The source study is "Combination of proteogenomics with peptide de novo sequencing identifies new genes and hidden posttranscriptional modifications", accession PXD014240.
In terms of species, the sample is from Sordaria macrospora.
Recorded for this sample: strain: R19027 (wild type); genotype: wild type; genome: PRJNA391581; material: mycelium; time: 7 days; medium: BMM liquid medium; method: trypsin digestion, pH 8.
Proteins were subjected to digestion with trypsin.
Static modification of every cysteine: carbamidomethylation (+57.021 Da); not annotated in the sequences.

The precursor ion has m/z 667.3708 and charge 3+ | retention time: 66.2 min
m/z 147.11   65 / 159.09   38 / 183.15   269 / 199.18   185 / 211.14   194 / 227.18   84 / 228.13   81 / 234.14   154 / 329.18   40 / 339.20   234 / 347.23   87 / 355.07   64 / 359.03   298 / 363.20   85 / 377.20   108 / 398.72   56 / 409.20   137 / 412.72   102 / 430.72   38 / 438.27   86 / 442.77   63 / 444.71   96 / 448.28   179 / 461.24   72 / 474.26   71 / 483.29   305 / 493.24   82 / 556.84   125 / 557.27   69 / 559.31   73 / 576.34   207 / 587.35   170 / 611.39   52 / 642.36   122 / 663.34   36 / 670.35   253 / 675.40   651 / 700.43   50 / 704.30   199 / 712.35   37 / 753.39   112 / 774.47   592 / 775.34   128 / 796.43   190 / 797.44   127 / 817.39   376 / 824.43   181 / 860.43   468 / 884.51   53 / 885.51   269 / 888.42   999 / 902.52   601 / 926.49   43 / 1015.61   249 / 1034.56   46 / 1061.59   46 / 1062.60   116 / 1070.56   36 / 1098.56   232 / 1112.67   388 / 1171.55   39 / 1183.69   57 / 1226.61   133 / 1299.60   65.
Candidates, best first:
1. IDRDGLM(ox)APLQVVQTLSK	strong, 90%
Mods: oxidation on M7
Formula: C86H150N24O28S
Calculated monoisotopic mass: 1999.0772 Da
Source protein: E3 ubiquitin-protein ligase PEP5 (SMACR_04158, A0A8S8ZQ59)
Protein positions: 826-843
Precursor neutral mass: 1999.091 Da
Order taken from the database: I1-G5
Fragment matches:
m/z 147.11   65 <y1> / 159.09   38 <unknown> / 183.15   269 <int PL-CO> / 199.18   185 <unknown> / 211.14   194 <int PL> / 227.18   84 <unknown> / 228.13   81 <int QV> / 234.14   154 <y2> / 329.18   40 <int VQT> / 339.20   234 <int PLQ> / 347.23   87 <y3> / 355.07   64 <unknown> / 359.03   298 <unknown> / 363.20   85 <unknown> / 377.20   108 <unknown> / 398.72   56 <unknown> / 409.20   137 <b7^2+> / 412.72   102 <unknown> / 430.72   38 <unknown> / 438.27   86 <int PLQV> / 442.77   63 <y8-H2O^2+> / 444.71   96 <b8^2+> / 448.28   179 <y4> / 461.24   72 <unknown> / 474.26   71 <unknown> / 483.29   305 <unknown> / 493.24   82 <b9^2+> / 556.84   125 <y10^2+> / 557.27   69 <b5> / 559.31   73 <y5-NH3> / 576.34   207 <y5> / 587.35   170 <unknown> / 611.39   52 <unknown> / 642.36   122 <a6> / 663.34   36 <b12^2+> / 670.35   253 <b6> / 675.40   651 <y6> / 700.43   50 <unknown> / 704.30   199 <unknown> / 712.35   37 <unknown> / 753.39   112 <b7-CH4SO> / 774.47   592 <y7> / 775.34   128 <unknown> / 796.43   190 <unknown> / 797.44   127 <unknown> / 817.39   376 <b7> / 824.43   181 <b8-CH4SO> / 860.43   468 <a8> / 884.51   53 <y8-H2O> / 885.51   269 <y8-NH3> / 888.42   999 <b8> / 902.52   601 <y8> / 926.49   43 <unknown> / 1015.61   249 <y9> / 1034.56   46 <b10-CH4SO> / 1061.59   46 <unknown> / 1062.60   116 <unknown> / 1070.56   36 <a10> / 1098.56   232 <b10> / 1112.67   388 <y10> / 1171.55   39 <unknown> / 1183.69   57 <y11> / 1226.61   133 <b11> / 1299.60   65 <unknown>.